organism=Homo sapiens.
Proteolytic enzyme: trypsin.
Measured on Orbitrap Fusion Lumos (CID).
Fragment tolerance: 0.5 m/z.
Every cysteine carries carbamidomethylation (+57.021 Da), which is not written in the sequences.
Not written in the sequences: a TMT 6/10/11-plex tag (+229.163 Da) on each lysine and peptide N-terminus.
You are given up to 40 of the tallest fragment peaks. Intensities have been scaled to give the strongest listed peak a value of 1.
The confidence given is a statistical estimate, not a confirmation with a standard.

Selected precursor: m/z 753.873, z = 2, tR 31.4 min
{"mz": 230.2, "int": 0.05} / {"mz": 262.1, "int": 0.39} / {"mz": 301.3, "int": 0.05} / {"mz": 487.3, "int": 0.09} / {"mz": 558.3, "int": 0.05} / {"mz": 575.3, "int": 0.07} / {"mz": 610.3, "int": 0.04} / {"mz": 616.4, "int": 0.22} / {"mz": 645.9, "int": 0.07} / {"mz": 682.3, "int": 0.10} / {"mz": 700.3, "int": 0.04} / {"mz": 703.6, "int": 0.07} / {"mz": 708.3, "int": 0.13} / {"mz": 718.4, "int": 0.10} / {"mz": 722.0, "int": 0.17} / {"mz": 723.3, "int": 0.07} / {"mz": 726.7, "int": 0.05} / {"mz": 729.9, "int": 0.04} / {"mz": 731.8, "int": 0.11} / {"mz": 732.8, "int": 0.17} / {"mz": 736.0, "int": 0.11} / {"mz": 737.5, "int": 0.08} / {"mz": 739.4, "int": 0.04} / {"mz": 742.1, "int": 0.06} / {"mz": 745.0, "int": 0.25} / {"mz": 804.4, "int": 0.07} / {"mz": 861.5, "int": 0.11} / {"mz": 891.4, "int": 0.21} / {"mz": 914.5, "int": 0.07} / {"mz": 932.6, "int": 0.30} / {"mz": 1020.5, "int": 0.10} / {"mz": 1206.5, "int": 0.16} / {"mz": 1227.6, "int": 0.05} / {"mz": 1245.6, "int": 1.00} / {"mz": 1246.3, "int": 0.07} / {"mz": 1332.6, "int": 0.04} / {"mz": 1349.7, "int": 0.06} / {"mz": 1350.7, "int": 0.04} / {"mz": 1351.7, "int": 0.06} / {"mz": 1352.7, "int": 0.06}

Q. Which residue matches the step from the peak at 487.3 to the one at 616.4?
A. A residue mass of 129.0, that of glutamate (E), matches the observed gap of 129.1.

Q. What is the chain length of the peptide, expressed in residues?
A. The peptide is 12 residues long.

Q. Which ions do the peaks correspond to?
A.
| m/z | ion |
|---|---|
| 262.1 | y2 |
| 301.3 | b1 |
| 487.3 | b2 |
| 558.3 | y5-NH3 |
| 575.3 | y5 |
| 616.4 | b3 |
| 745.0 | prec-H2O^2 |
| 804.4 | y8 |
| 861.5 | b6 |
| 891.4 | y9 |
| 914.5 | b7-H2O |
| 932.6 | b7 |
| 1020.5 | y10 |
| 1206.5 | y11 |
| 1227.6 | b10-H2O |
| 1245.6 | b10 |
| 1332.6 | b11 |

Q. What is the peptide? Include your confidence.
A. AWESGTAPTDSR
Posterior probability: 99%
Other candidates: none

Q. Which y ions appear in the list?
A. y2, y5, y8, y9, y10 and y11.